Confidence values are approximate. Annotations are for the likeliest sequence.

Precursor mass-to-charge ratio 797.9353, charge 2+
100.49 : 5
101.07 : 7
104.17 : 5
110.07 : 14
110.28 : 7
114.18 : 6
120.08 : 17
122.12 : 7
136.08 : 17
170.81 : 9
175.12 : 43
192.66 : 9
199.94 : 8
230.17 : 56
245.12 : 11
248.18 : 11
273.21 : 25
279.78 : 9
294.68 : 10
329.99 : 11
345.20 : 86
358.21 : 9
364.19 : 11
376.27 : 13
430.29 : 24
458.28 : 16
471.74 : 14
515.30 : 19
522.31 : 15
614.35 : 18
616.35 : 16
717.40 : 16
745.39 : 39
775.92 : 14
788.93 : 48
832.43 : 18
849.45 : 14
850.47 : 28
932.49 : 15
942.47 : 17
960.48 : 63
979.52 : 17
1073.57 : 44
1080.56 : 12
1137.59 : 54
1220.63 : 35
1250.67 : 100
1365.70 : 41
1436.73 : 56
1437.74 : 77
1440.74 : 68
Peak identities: {"y1": 175.12, "y4": 522.31, "y7": 850.47, "y8": 979.52, "y9": 1080.56, "y10": 1137.59, "y11": 1250.67, "b1": 345.20, "b2": 458.28, "b3": 515.30, "b4": 616.35, "b5": 745.39, "b6": 832.43, "b7": 960.48, "b8": 1073.57, "b9": 1220.63, "y2-NH3": 245.12, "y3-NH3": 358.21, "b7-H2O": 942.47, "a2": 430.29, "a5": 717.40, "a7": 932.49, "precursor-H2O(2+)": 788.93, "imm Q": 101.07, "imm F": 120.08, "whole tag": 230.17}
Likeliest peptide: (+229.16)-DLGTESQIFISR, confident, 99%
Chemical formula: C67[13C]4H116N17[15N]O23
Share of listed intensity explained: 63%
Backbone bonds with an ion: 10 of 11
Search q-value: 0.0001
Organism: Felis catus
Order not shown by the fragments: I10-S11

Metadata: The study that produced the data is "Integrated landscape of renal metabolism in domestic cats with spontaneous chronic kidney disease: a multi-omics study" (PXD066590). organism=Felis catus. The sample: material: kidney medulla. Proteins were subjected to digestion with trypsin. MS used: Orbitrap Fusion Lumos.